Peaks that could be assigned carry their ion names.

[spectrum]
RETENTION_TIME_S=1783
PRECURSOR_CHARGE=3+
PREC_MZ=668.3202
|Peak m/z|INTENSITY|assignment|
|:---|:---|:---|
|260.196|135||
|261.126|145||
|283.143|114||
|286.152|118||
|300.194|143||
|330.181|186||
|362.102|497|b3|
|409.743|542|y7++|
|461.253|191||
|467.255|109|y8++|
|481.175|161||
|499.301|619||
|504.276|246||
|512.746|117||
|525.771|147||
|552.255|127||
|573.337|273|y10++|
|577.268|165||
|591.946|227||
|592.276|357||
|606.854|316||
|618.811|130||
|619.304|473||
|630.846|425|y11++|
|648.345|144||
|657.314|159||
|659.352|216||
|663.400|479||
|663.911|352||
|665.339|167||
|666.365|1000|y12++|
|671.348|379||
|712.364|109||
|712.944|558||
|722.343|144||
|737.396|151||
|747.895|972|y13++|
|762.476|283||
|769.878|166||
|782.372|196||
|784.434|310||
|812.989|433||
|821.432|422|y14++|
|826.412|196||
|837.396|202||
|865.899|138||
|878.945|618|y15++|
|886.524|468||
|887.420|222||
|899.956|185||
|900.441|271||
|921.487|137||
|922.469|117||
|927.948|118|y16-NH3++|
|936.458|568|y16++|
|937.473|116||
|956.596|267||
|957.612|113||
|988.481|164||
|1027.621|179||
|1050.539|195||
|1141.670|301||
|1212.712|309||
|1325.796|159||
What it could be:
- MDDFYADVLDHVGRPPR [0.99]
Mods: none
Precursor error: +1.0 ppm
Matched intensity: 31%
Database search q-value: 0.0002
From protein: Uncharacterized protein (MXAN_5288, Q1D1N3)
Position in protein: 85-101
Protein's organism: Myxococcus xanthus
Looks chimeric with: TEFTVVLANAGANKINVIK [z=3] - y2 260.196, y9 956.596, y11 1141.670, y12 1212.712, y13 1325.796

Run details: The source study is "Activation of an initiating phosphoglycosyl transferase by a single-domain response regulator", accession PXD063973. Organism: Myxococcus xanthus DK 1622. Conditions of this sample: strain: DK1622 background; material: cells. The digesting enzyme was trypsin. Fragmentation was carried out by HCD, with Orbitrap Exploris 480 as the instrument.